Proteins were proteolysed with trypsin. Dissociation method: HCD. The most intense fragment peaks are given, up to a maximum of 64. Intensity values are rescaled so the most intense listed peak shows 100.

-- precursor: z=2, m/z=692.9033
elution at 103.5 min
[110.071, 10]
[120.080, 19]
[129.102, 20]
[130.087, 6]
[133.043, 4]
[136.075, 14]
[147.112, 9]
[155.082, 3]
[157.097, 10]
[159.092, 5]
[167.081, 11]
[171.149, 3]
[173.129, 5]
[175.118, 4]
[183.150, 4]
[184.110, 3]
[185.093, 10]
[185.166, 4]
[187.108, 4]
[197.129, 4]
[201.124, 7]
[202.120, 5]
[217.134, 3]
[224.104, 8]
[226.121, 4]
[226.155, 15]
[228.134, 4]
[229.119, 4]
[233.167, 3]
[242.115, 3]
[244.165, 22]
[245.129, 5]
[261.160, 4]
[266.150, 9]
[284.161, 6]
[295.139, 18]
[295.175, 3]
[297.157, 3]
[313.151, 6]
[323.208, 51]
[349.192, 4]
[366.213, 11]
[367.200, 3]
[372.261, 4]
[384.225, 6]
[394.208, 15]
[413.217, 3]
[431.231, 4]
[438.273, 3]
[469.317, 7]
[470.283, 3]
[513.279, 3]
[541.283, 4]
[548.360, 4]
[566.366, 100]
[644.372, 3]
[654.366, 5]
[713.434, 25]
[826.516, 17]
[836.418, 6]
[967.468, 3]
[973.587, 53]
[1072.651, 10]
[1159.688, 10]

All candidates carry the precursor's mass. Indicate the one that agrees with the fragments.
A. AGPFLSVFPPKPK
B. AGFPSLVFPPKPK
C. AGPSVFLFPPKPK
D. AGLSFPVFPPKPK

C fits best. How many b and y ions match? 8 for A, 6 for B, 12 for C and 6 for D.

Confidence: confident, 99%
Interpreted peaks:
* 147.112 = y1+
* 244.165 = y2+
* 372.261 = y3+
* 469.317 = y4+
* 566.366 = y5+
* 713.434 = y6+
* 826.516 = y7+
* 973.587 = y8+
* 1072.651 = y9+
* 1159.688 = y10+
* 226.121 = b3+
* 313.151 = b4+
* 129.102 = y1-H2O+
* 130.087 = y1-NH3+
* 226.155 = y2-H2O+
* 295.139 = b4-H2O+
* 394.208 = b5-H2O+
* 541.283 = b6-H2O+
* 654.366 = b7-H2O+
* 155.082 = GP internal
* 157.097 = PS-CO internal
* 167.081 = PS-H2O internal
* 185.093 = PS internal
* 187.108 = SV internal
* 217.134 = FP-CO internal
* 224.104 = GPS-H2O internal
* 233.167 = FL-CO internal
* 242.115 = GPS internal
* 245.129 = FP internal
* 261.160 = FL internal
* 266.150 = PSV-H2O internal
* 284.161 = PSV internal
* 323.208 = PPK internal
* 431.231 = PSVF internal
* 120.080 = immonium F